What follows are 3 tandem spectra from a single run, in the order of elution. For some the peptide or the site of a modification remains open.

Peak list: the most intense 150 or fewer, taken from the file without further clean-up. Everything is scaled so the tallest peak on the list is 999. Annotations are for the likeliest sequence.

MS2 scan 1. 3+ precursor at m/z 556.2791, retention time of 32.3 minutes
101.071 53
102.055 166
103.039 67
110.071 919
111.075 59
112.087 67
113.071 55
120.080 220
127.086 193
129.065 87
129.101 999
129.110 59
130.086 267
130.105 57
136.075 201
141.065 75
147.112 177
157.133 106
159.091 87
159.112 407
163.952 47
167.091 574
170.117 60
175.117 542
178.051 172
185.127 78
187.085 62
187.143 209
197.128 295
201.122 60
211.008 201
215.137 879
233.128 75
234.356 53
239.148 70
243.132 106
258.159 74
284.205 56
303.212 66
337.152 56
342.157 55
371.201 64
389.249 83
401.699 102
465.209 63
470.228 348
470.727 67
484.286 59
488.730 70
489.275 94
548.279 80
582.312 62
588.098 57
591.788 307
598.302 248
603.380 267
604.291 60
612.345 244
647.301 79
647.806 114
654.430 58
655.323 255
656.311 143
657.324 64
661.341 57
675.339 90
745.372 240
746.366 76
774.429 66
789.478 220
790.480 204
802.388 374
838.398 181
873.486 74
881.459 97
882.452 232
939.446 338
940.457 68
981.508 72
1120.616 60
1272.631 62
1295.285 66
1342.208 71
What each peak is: 101.071 is imm(Q), 102.055 is a_1, 110.071 is imm(H), 111.075 is imm(H) isotope, 112.087 is imm(R-NH3), 120.080 is imm(F), 175.117 is y_1, 215.137 is a_2, 243.132 is b_2, 342.157 is HFG internal, 401.699 is y_6^2+, 470.228 is y_7^2+, 470.727 is y_7^2+ isotope, 548.279 is y_9^2+, 591.788 is y_10^2+, 598.302 is y_4, 647.301 is y_11-H2O^2+, 647.806 is y_11-H2O^2+ isotope, 655.323 is y_5, 656.311 is y_11^2+, 802.388 is y_6, 939.446 is y_7, 940.457 is y_7 isotope
First choice: ELLESGVHFGH[+57.0215]QTR [leaning]
Precursor neutral mass: 1665.815 Da

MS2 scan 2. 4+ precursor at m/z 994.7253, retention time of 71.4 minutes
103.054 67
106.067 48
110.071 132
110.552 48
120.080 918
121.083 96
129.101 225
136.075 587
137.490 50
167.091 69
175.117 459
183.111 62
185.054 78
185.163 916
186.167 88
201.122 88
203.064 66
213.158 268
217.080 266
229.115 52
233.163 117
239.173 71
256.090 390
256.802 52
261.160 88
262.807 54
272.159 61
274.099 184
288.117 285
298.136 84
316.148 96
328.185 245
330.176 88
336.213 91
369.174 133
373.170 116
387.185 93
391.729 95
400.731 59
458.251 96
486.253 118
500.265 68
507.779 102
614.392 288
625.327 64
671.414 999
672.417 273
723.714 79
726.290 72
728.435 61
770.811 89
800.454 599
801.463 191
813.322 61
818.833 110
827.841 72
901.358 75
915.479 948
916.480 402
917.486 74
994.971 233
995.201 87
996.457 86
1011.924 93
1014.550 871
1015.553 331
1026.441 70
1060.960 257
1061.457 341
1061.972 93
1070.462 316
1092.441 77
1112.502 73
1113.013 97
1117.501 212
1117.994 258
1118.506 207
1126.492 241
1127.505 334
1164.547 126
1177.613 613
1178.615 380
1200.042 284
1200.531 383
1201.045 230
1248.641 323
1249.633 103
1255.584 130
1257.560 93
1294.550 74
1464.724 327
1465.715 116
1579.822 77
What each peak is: 110.071 is imm(H), 120.080 is imm(F), 121.083 is imm(F) isotope, 136.075 is imm(Y), 175.117 is y_1, 183.111 is SL-H2O internal, 185.054 is DS-H2O internal, 185.163 is a_2, 186.167 is a_2 isotope, 201.122 is SL internal, 203.064 is DS internal, 213.158 is b_2, 217.080 is TD internal, 229.115 is LD internal, 233.163 is LF-CO internal, 256.090 is DSA-H2O internal, 261.160 is LF internal, 272.159 is SAI internal, 274.099 is DSA internal, 288.117 is TDA internal, 298.136 is LDS-H2O internal, 316.148 is LDS internal, 328.185 is b_3, 336.213 is y_6^2+, 387.185 is LDSA internal, 391.729 is y_7-H2O^2+, 400.731 is y_7^2+, 458.251 is y_8^2+, 486.253 is b_5, 507.779 is y_9^2+, 614.392 is y_5, 671.414 is y_6, 672.417 is y_6 isotope, 800.454 is y_7, 801.463 is y_7 isotope, 915.479 is y_8, 916.480 is y_8 isotope, 917.486 is y_8 2nd isotope, 1014.550 is y_9, 1015.553 is y_9 isotope, 1026.441 is b_19^2+, 1060.960 is b_20-H2O^2+, 1061.457 is b_20-H2O^2+ isotope, 1117.501 is b_21-H2O^2+, 1117.994 is b_21-H2O^2+ isotope, 1126.492 is b_21^2+, 1177.613 is y_10, 1178.615 is y_10 isotope, 1200.042 is b_22^2+, 1248.641 is y_11, 1464.724 is y_13, 1465.715 is y_13 isotope
First choice: VLDSAIANAAH[+57.0215]NYDHTDADSLFISEAYVDEGPTLKR [doubtful] / VLDSAIANAAHNYDH[+57.0215]TDADSLFISEAYVDEGPTLKR [doubtful]
The peaks do not settle the modification site.
Precursor neutral mass: 3974.872 Da

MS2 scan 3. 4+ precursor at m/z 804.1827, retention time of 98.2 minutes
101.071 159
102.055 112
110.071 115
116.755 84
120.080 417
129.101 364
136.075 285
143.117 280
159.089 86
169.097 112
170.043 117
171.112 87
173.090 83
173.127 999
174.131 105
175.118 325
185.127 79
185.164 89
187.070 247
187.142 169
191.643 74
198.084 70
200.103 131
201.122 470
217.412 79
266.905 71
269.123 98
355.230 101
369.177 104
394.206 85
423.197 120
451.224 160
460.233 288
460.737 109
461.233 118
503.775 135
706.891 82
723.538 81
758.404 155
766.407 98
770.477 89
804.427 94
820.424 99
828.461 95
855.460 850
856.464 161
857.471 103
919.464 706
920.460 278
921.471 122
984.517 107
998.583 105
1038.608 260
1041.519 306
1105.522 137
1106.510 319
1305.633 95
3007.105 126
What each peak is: 101.071 is imm(Q), 102.055 is imm(E), 173.127 is a_2, 174.131 is a_2 isotope, 175.118 is y_1, 201.122 is b_2, 355.230 is GIIA internal, 423.197 is y_3, 451.224 is y_8-H2O^2+, 460.233 is y_8^2+, 460.737 is y_8^2+ isotope, 770.477 is b_8, 855.460 is y_8-CH4SO, 856.464 is y_8-CH4SO isotope, 857.471 is y_8-CH4SO 2nd isotope, 919.464 is y_8, 920.460 is y_8 isotope, 921.471 is y_8 2nd isotope, 998.583 is b_10, 1041.519 is y_10-CH4SO, 1105.522 is y_10, 1305.633 is y_12
First choice: SLATGKLVDIGEAVGIIAAQSIGEPGTQLTM[+15.9949]R at M+1 [fairly confident]
PTMs: oxidation on M31; Protein: DNA-directed RNA polymerase subunit beta' (rpoC, Q8CJT1); Species: Streptomyces coelicolor; Precursor neutral mass: 3212.702 Da (M+1 peak)

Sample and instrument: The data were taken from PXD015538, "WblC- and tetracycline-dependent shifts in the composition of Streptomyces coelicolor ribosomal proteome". Species: Streptomyces coelicolor A3(2). Recorded for this sample: strain: A3(2); material: 70S ribosome fraction; genotype: wild type; treatment: untreated. Cleaved with trypsin. These are HCD spectra acquired on Q Exactive.